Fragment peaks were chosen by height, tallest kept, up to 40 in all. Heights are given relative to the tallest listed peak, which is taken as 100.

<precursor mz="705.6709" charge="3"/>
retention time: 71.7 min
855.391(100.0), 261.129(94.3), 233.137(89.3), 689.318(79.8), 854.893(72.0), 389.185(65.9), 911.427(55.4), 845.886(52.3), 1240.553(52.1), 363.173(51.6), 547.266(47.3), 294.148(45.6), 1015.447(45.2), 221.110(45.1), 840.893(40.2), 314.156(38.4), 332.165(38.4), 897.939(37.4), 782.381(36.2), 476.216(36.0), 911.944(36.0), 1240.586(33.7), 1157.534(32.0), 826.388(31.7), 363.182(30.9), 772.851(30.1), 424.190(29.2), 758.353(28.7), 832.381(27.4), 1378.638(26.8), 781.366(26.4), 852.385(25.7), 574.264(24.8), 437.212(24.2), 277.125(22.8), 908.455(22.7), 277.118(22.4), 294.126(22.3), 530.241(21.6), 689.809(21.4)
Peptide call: YPYQSFQTPQHPSFLFQ - 0.99
Modifications: none; Chemical formula: C102H135N23O27; Calculated monoisotopic mass: 2113.9898 Da; Matched intensity: 48%; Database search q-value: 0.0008; Specificity: one end was not made by the enzyme
Ions assigned: 855.391 (b14^2 isotope), 689.318 (b11^2), 854.893 (b14^2), 389.185 (int. PYQ), 911.427 (b15^2), 845.886 (b14-H2O^2), 1240.553 (b10), 547.266 (int. PQHPS), 294.148 (y2), 1015.447 (b8), 782.381 (y13^2), 476.216 (int. PYQS), 772.851 (b13-NH3^2), 424.190 (b3), 781.366 (b13^2), 277.118 (y2-NH3)

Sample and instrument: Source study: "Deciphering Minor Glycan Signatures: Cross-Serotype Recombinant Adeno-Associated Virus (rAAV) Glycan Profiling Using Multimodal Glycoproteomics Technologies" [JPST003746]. The study profiles minor glycan signatures in recombinant adeno-associated virus preparations across serotypes using lectin microarrays and LC-MS/MS glycoproteomics. Runs compare Urtica dioica lectin (UDA) single-step protein-level enrichment with UDA protein/glycopeptide dual enrichment around Asp-N digestion, on vectors of different serotypes including empty capsids. rAAV preparations enriched with Urtica dioica lectin at protein level, optionally Asp-N digested and glycopeptides re-enriched with UDA; LC-MS/MS on timsTOF fleX for glycopeptide identification. Sample details: organism: adeno-associated virus (recombinant vector); strain: AAV serotype 5; material: purified recombinant AAV vector preparation. Cleavage enzyme: Asp-N. Mass spectrometer: timsTOF fleX MALDI-2.